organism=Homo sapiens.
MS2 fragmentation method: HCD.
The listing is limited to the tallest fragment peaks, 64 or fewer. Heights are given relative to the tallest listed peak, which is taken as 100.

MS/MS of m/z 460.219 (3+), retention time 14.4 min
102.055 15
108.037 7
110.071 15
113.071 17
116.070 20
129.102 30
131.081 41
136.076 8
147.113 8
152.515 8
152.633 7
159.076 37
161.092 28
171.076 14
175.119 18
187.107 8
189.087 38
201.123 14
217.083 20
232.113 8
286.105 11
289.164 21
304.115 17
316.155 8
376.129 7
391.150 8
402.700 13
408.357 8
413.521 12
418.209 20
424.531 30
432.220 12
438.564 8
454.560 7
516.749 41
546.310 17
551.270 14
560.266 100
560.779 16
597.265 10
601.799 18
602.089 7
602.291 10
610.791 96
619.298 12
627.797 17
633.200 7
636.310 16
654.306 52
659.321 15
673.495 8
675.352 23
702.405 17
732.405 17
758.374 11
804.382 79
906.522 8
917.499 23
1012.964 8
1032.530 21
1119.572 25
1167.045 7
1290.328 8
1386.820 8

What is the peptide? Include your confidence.
ASTSDIEEKENR
How sure: 99%
Other possibilities: n/a

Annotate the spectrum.
560.27: y9²⁺, 610.79: y10²⁺, 804.38: y6, 654.31: y11²⁺, 131.08: a2, 516.75: y8²⁺, 189.09: int. ST, 159.08: b2, 161.09: int. ST-CO, 675.35: y5, 289.16: y2, 418.21: y3, 175.12: y1, 304.12: int. TSD, 546.31: y4, 102.06: Imm-E, 171.08: int. ST-H2O, 551.27: y9-H2O²⁺, 402.70: y6²⁺, 286.11: int. TSD-H2O

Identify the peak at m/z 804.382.
m/z 804.382 is labelled y6, which refers to the last 6 residues (EEKENR), charge 1+.

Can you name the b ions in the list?
b2.

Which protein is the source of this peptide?
Protein phosphatase 1 regulatory subunit 12A (PPP1R12A, O14974), residues 506 to 517.

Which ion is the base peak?
The annotation at m/z 560.266 is y9²⁺, which stands for the last 9 residues (SDIEEKENR), charge 2+.